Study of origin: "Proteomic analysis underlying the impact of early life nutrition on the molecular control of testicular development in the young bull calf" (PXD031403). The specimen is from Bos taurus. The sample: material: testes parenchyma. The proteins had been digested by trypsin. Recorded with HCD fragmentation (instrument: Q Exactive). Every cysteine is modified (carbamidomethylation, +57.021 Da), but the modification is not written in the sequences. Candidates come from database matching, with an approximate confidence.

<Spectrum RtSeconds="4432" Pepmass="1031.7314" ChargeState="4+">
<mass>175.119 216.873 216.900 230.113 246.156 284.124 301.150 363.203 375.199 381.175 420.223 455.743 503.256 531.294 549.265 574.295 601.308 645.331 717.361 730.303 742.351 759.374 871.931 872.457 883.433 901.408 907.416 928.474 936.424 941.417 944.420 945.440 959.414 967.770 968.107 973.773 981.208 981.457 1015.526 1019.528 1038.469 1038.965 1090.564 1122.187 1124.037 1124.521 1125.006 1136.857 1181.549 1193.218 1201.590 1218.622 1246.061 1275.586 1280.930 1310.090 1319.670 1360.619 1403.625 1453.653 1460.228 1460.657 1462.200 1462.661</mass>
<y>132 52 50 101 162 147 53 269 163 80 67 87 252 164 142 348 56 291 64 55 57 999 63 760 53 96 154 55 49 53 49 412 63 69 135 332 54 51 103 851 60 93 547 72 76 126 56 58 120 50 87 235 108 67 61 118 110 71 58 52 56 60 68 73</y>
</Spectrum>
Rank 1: DAPPPAPAPQTASPTEEDRM[Oxidation]PPYDEQTQAFINAAQEAR
Estimated confidence: good
Modified residues: oxidation on M20
Chemical formula: C176H267N49O64S
Bond coverage: 18 of 37
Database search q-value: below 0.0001
From protein: Glucosidase 2 subunit beta (PRKCSH, Q28034)
Species: Bos taurus
Precursor neutral mass: 4122.896 Da
Matched peaks:
y1: 175.119
int QT: 230.113
y2: 246.156
b3: 284.124
int QTA: 301.150
int APPP: 363.203
y3: 375.199
b4: 381.175
y4: 503.256
int PPPAPA: 531.294
b6: 549.265
y5: 574.295
y6: 645.331
b8: 717.361
int PPYDEQ: 730.303
y7-NH3: 742.351
y7: 759.374
y8: 872.457
y9: 1019.528
b20++: 1038.469
b20++ iso1: 1038.965
y10: 1090.564
b13: 1201.590
y11: 1218.622
y35+++: 1280.930
y12: 1319.670
b27++: 1453.653